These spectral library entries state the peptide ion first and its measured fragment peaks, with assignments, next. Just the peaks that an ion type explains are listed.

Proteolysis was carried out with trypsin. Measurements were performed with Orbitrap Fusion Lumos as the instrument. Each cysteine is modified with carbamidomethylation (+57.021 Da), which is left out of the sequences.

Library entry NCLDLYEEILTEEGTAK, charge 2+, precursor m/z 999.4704
129.10 7 y1-H2O
133.04 12 Imm-C(cam)
136.08 15 Imm-Y
147.11 11 y1
199.18 12 int(IL-CO)
218.15 10 y2
227.18 11 int(IL)
246.13 14 int(CL-CO)
258.05 17 b2-NH3
274.12 16 int(CL)
275.08 100 b2
293.11 15 int(YE)
371.14 20 b3-NH3
376.22 31 y4
388.16 30 b3
389.15 36 int(CLD)
422.16 15 int(YEE)
486.16 17 b4-NH3
487.25 11 y5-H2O
503.19 62 b4
505.26 31 y5
535.24 16 int(LYEE)
634.30 29 y6
735.35 58 y7
848.44 58 y8
890.37 12 b7-H2O
961.52 24 y9
1090.57 17 y10
1219.61 44 y11
1382.66 58 y12
Confidence: 99%

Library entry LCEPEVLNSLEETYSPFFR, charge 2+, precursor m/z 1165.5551
102.05 13 Imm-E
133.04 3 Imm-C(cam)
175.12 14 y1
199.11 13 int(EP-CO)
209.09 6 int(EP-H2O)
227.10 58 int(EP)
245.13 4 int(PF)
246.13 9 a2
262.08 4 int(CE-CO)
274.12 38 b2
290.08 17 int(CE)
305.16 5 y2-NH3
322.19 5 y2
326.17 63 int(PEV)
338.13 18 int(EPE-H2O)
356.15 4 int(EPE)
387.13 4 int(CEP)
403.16 21 b3
439.26 16 int(PEVL)
455.21 4 int(EPEV)
516.17 5 int(CEPE)
549.28 24 y4-NH3
553.29 8 int(PEVLN)
566.31 49 y4
629.26 7 b5
636.31 10 y5-NH3
640.33 5 int(PEVLNS)
653.34 35 y5
700.33 3 a6
728.33 12 b6
816.40 24 y6
917.45 46 y7
1028.49 5 y8-H2O
1046.49 49 y8
1157.52 9 y9-H2O
1175.53 58 y9
1288.61 39 y10
1357.65 5 y11-H2O
1375.65 64 y11
1472.66 19 y12-NH3
1489.69 100 y12
1585.76 6 y13-NH3
1602.78 91 y13
1701.85 19 y14
Confidence: 99%

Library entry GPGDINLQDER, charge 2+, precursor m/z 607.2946
127.09 41 a2
155.08 25 b2
175.12 19 y1
212.10 15 b3
228.13 3 int(IN)
270.11 27 int(PGD)
287.13 4 y2-NH3
304.16 71 y2
309.12 5 b4-H2O
327.13 41 b4
343.16 3 int(DIN)
383.19 4 int(PGDI)
412.22 19 a5
419.19 13 y3
422.20 5 b5-H2O
440.21 7 b5
529.24 4 y4-H2O
530.22 4 y4-NH3
536.25 16 b6-H2O
547.25 27 y4
570.27 3 y10-NH3++
650.31 3 b7-NH3
660.33 34 y5
757.35 14 y6-NH3
774.37 100 y6
887.46 56 y7
1002.48 22 y8
1042.48 5 y9-NH3
1059.50 77 y9
1156.56 20 y10
1213.57 8 precursor
Confidence: 99%

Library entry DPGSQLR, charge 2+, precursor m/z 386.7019
101.07 25 Imm-Q
158.09 8 y1-NH3
175.12 38 y1
185.09 33 a2
271.17 9 y2-NH3
273.12 6 int(GSQ)
288.20 10 y2
399.24 9 y3-NH3
416.26 10 y3
503.29 27 y4
560.31 100 y5
657.37 25 y6
Confidence: 99%

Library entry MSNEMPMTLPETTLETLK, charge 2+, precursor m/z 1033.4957
104.05 9 Imm-M
201.10 6 int(MP-CO)
202.08 10 int(SN)
216.10 4 int(NE-CO)
219.08 6 b2
226.08 9 int(NE-H2O)
227.10 6 int(PE)
229.10 14 int(MP)
244.09 28 int(NE)
261.09 4 int(EM)
310.14 6 int(PET-H2O)
312.14 15 int(PMT-H2O)
315.11 10 b3-H2O
328.15 11 int(PET)
330.15 19 int(PMT)
331.12 28 int(SNE)
333.12 18 b3
357.12 12 int(NEM-H2O)
361.24 7 y3
375.13 9 int(NEM)
429.19 6 int(PETT)
434.17 18 a4
443.23 8 int(PMTL)
444.15 6 b4-H2O
445.14 16 b4-NH3
462.16 62 b4
490.29 8 y4
542.28 10 int(PETTL)
576.18 3 b5-NH3
593.20 6 b5
603.37 6 y5
671.32 15 int(PETTLE)
704.42 10 y6
805.47 12 y7
867.44 10 y15++
1013.54 8 y9-H2O
1031.56 100 y9
1144.64 11 y10
1245.68 6 y11
1376.72 5 y12
1455.77 5 y13-H2O
1473.79 73 y13
Confidence: 99%

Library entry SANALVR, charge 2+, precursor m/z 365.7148
112.09 3 Imm-R-NH3
131.08 100 a2
141.07 4 b2-H2O
157.13 2 int(AL-CO)
158.09 13 y1-NH3
159.08 22 b2
175.12 40 y1
185.13 2 int(AL)
185.16 5 int(LV-CO)
186.09 14 int(AN)
213.16 3 int(LV)
257.16 13 y2-NH3
273.12 3 b3
274.19 22 y2
299.17 11 int(NAL)
344.15 2 b4
356.71 2 precursor-H2O++
370.24 6 y3-NH3
387.27 26 y3
441.28 2 y4-NH3
458.31 35 y4
555.32 24 y5-NH3
572.35 82 y5
626.36 10 y6-NH3
643.39 9 y6
Confidence: 99%